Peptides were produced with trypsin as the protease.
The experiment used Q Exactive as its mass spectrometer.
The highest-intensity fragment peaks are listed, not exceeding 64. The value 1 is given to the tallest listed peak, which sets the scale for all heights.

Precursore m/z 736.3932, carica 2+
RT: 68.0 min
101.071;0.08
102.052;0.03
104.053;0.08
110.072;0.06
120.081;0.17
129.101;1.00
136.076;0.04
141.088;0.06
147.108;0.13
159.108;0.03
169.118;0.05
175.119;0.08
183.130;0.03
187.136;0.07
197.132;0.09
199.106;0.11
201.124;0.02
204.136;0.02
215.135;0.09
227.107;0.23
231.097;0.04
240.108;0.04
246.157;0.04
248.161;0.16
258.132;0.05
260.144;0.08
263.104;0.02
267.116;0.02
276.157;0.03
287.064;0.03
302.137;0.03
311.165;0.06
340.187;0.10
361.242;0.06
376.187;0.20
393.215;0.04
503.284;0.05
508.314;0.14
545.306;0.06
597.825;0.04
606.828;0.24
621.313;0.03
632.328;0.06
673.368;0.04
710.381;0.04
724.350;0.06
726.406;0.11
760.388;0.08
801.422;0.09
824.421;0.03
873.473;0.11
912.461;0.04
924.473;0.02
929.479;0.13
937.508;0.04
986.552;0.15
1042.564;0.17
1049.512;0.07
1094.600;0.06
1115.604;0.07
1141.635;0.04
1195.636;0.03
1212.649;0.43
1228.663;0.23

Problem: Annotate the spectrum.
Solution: 129.101 (y1-H2O), 1212.649 (y10), 606.828 (y10^2), 986.552 (y8), 873.473 (y7), 340.187 (int(PEL)), 101.071 (immonium Q), 260.144 (b2), 760.388 (y6), 104.053 (immonium M), 1115.604 (y9), 632.328 (y5), 503.284 (y4), 597.825 (y10-H2O^2), 1195.636 (y10-NH3), 276.157 (y2)

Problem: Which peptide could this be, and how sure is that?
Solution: MKPELLQENLEK (99%)
Probably co-isolated: QISVLQQQAVEAR [z=2] - 175.119 (y1), 246.157 (y2), 545.306 (y5), 673.368 (y6), 801.422 (y7), 929.479 (y8), 1042.564 (y9), 1141.635 (y10), 1228.663 (y11)